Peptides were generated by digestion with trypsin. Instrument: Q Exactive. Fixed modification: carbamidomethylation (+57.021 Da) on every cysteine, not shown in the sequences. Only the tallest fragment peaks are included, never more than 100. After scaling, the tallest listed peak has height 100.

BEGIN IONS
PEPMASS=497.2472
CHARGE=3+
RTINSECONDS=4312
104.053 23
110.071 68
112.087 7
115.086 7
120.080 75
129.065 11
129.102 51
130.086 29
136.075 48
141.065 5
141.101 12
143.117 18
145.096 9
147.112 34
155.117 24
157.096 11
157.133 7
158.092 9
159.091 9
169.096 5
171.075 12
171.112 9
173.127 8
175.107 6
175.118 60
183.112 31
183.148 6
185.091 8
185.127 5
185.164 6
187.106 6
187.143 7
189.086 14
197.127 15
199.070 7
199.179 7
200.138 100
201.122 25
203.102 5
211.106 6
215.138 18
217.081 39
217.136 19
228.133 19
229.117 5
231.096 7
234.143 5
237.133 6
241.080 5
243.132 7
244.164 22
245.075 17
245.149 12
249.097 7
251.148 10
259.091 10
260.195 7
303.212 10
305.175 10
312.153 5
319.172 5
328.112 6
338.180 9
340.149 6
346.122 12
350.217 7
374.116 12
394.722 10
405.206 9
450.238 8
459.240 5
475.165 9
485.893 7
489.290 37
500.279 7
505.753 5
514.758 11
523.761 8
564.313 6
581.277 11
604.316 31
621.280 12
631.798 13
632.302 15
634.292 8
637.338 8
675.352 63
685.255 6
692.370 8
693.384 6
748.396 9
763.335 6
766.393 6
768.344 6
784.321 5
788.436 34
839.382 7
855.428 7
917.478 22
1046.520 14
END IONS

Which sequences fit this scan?
NLTDEELADWKR
Est. probability: 0.99
Alternatives: nothing close

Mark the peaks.
112.087 is imm(R-NH3), 158.092 is y1-NH3, 159.091 is imm(W), 175.118 is y1, 200.138 is a2, 211.106 is b2-NH3, 228.133 is b2, 245.149 is y3(2+), 303.212 is y2, 312.153 is b3-NH3, 328.112 is int(TDE-H2O), 338.180 is y5(2+), 346.122 is int(TDE), 374.116 is int(DEE), 394.722 is y6(2+), 450.238 is y7-H2O(2+), 459.240 is y7(2+), 475.165 is int(TDEE), 489.290 is y3, 514.758 is y8-H2O(2+), 523.761 is y8(2+), 581.277 is y9(2+), 604.316 is y4, 631.798 is y10(2+), 632.302 is y10(2+) M+1, 675.352 is y5, 788.436 is y6, 917.478 is y7, 1046.520 is y8